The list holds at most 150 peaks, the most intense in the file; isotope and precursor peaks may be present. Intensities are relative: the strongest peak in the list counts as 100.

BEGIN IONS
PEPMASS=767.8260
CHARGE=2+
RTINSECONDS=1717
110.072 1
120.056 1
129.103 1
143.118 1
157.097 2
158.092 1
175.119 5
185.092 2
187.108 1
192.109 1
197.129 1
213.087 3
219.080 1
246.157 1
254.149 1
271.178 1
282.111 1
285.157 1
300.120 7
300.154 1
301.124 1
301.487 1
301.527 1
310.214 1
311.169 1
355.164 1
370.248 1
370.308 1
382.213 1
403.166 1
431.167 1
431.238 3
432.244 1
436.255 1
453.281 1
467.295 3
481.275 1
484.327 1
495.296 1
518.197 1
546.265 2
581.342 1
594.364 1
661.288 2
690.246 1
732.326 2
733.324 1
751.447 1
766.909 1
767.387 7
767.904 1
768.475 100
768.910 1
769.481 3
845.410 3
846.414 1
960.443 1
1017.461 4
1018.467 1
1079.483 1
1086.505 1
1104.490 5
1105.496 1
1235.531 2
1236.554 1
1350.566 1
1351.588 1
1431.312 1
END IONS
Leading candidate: SPDMSGDLADDGGAAR (near certain, 99%)
Mods: none | Precursor error: +0.6 ppm | Precursor neutral mass: 1533.637 Da | Stretches of unproven order: S1-P2, G12-A14
Fragment assignments: 157.097 (a2), 158.092 (y1-NH3), 175.119 (y1), 185.092 (b2), 213.087 (internal PD), 219.080 (internal MS), 246.157 (y2), 282.111 (b3-H2O), 300.120 (b3), 300.154 (internal DLA), 301.124 (b3 M+1), 403.166 (a4), 431.167 (b4), 431.238 (y5), 432.244 (y5 M+1), 518.197 (b5), 546.265 (y6), 661.288 (y7), 690.246 (b7), 732.326 (y8), 733.324 (y8 M+1), 845.410 (y9), 846.414 (y9 M+1), 960.443 (y10), 1017.461 (y11), 1018.467 (y11 M+1), 1104.490 (y12), 1105.496 (y12 M+1), 1235.531 (y13), 1350.566 (y14)

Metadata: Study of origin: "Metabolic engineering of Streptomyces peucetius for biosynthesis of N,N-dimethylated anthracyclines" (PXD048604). Organism of origin: Streptomyces peucetius subsp. caesius. Enzyme used for proteolysis: trypsin. Instrument = Q Exactive HF; fragmentation = HCD.